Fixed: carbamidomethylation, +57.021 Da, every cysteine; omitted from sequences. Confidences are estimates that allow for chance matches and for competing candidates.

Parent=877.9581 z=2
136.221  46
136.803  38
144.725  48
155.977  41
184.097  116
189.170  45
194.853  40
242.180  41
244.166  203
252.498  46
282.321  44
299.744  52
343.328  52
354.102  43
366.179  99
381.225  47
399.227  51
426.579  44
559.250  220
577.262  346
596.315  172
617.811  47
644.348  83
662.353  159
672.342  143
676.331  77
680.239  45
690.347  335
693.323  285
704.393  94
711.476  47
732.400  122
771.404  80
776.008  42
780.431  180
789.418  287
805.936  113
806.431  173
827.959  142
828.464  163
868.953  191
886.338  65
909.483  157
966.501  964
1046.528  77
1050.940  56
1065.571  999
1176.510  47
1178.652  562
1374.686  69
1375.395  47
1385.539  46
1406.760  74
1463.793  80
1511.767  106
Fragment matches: 1065.57 is y10+ | 966.50 is y9+ | 1178.65 is y11+ | 577.26 is b5+ | 690.35 is b6+ | 789.42 is b7+ | 559.25 is b5-H2O+ | 244.17 is y2+ | 868.95 is precursor-H2O++ | 780.43 is y7+ | 806.43 is y14++ isotope | 596.32 is y5+ | 662.35 is a6+ | 909.48 is y8+ | 672.34 is b6-H2O+ | 732.40 is y13++ | 805.94 is y14++ | 1511.77 is b14+ | 1463.79 is y13+ | 771.40 is b7-H2O+ | 1046.53 is b10+ | 1406.76 is y12+ | 1374.69 is b13+ | 399.23 is internal-GK[+100.0160]I | 381.23 is y3+
Best candidate: SGFGK[+100.0160]IVGEAITNHPK
Reliability: highly likely, 90%
Molecular formula: C78H123N21O25; Theoretical neutral mass: 1753.8999 Da; Precursor mass error: +1.0 ppm; Bonds covered: 12 of 15; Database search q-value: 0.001; Species: Saccharomyces cerevisiae; Measured neutral mass: 1753.902 Da

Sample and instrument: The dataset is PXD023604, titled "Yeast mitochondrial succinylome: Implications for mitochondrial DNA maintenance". The material is from Saccharomyces cerevisiae. Experimental condition: material: mitochondria (mitoplasts); genotype: wild type; extract: anti-succinyllysine enrichment. Peptides were generated by digestion with trypsin. Instrument = LTQ Orbitrap Elite; fragmentation = HCD.